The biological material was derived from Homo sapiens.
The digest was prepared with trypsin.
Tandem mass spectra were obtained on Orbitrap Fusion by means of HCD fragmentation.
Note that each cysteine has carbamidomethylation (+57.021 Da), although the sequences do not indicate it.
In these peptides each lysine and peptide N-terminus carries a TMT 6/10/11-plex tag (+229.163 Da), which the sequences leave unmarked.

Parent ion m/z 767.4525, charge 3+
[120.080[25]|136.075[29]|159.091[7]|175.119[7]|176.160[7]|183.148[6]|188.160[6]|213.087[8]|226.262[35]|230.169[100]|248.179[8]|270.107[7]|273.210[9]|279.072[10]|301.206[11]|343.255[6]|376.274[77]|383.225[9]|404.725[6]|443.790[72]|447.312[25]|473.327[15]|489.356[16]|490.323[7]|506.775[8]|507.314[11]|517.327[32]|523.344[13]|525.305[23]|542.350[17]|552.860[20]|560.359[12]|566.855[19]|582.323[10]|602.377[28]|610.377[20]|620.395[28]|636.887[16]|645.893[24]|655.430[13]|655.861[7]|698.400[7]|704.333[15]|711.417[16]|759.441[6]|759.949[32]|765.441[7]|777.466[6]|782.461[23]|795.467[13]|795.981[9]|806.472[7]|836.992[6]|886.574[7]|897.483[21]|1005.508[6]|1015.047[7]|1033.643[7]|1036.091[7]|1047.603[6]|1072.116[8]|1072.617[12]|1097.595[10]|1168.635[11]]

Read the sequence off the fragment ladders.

From precursor m/z 767.4525 and charge 3+, the neutral mass comes to 2299.336 Da.

y ladder from the C-terminus, baseline water + proton = 19.018:
y1 376.274: +357.256 = K(+229.16)
y2 447.312: +71.038 = A
y3 610.377: +163.065 = Y
y4 711.417: +101.040 = T
y5 782.461: +71.044 = A
y6 897.483: +115.022 = D
y8 1097.595: +200.112 = maybe L/I + S, or T + V; order not shown
y9 1168.635: +71.040 = A
Step from the last y ion to MH+: 1131.71 = an unread stretch

b ladder, starting at 1.007 for a proton, read from the N-terminus:
b1 301.206: +300.199 = A with the terminal +229.16
b(n) 886.574: +585.368 = an unread stretch
b(n) 1033.643: +147.069 = F

b 1033.643 plus y 1168.635 differs from the neutral mass plus two protons by 99.07 = V

Partial sequence: A[585.368]FVA[200.112]DATYAK.

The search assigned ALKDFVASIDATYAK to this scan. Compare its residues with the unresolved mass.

585.368 Da is LK[TMT6plex]D, whose residues add up to 585.369.
200.112 Da is SI, whose residues add up to 200.116.
Total: 2299.340 Da calculated, 2299.336 Da from the precursor.

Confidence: almost certain
Assigned peaks: 230.169 [whole tag], 376.274 [y1], 443.790 [b4^2+], 517.327 [b5^2+], 759.949 [b10^2+], 136.075 [Imm-Y], 602.377 [b7^2+], 447.312 [y2], 120.080 [Imm-F], 645.893 [b8^2+], 782.461 [y5], 897.483 [y6], 610.377 [y3], 566.855 [b6^2+], 636.887 [b8-18^2+], 711.417 [y4], 795.467 [b11^2+], 1168.635 [y9], 301.206 [b1], 1097.595 [y8], 273.210 [a1], 886.574 [b4], 1033.643 [b5], 836.992 [b12-18^2+]